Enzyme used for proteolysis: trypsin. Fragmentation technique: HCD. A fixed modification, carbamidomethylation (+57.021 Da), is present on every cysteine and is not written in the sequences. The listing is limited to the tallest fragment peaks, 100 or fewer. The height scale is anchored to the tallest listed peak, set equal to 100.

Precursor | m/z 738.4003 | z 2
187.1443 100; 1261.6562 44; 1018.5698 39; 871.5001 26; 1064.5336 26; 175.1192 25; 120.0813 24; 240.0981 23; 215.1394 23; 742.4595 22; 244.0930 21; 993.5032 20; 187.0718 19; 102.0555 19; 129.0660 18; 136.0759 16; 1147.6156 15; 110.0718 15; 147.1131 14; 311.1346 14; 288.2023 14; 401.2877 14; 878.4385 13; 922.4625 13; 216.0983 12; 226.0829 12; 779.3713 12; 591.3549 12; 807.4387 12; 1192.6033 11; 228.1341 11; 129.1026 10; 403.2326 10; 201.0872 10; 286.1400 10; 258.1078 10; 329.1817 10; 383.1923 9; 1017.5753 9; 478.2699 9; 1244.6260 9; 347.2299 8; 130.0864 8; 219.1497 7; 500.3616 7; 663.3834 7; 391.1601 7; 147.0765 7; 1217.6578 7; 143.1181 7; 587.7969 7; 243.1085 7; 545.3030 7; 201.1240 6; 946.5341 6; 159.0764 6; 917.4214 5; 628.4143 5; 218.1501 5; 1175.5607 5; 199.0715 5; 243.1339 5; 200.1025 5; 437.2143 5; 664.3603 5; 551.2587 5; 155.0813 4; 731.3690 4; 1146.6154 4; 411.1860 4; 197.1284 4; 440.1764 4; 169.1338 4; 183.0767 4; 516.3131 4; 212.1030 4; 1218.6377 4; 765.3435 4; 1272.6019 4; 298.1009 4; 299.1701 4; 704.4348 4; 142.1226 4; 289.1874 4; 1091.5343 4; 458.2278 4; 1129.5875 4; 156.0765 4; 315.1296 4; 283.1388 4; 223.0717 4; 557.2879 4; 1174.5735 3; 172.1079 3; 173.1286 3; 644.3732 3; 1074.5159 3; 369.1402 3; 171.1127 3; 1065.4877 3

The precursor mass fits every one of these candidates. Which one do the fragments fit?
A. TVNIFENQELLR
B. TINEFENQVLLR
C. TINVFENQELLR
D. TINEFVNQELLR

B, TINEFENQVLLR. For the b and y ions, the match counts are 4 for A, 13 for B, 7 for C and 10 for D.

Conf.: secure
Matched peaks: 102.0555: immonium E | 120.0813: immonium F | 175.1192: y1 | 187.1443: a2 | 197.1284: b2-H2O | 215.1394: b2 | 288.2023: y2 | 329.1817: b3 | 391.1601: NEF internal | 401.2877: y3 | 458.2278: b4 | 500.3616: y4 | 628.4143: y5 | 742.4595: y6 | 871.5001: y7 | 1018.5698: y8 | 1147.6156: y9 | 1244.6260: y10-NH3 | 1261.6562: y10
Further peaks fit a co-eluting peptide: LGEHNIDVLEGNEQFINAAK, charge 3, m/z 737.71; its peaks: 147.1131: y1 | 171.1127: b2 | 218.1501: y2 | 289.1874: y3 | 403.2326: y4 | 437.2143: b4 | 516.3131: y5 | 551.2587: b5 | 663.3834: y6 | 779.3713: b7 | 878.4385: b8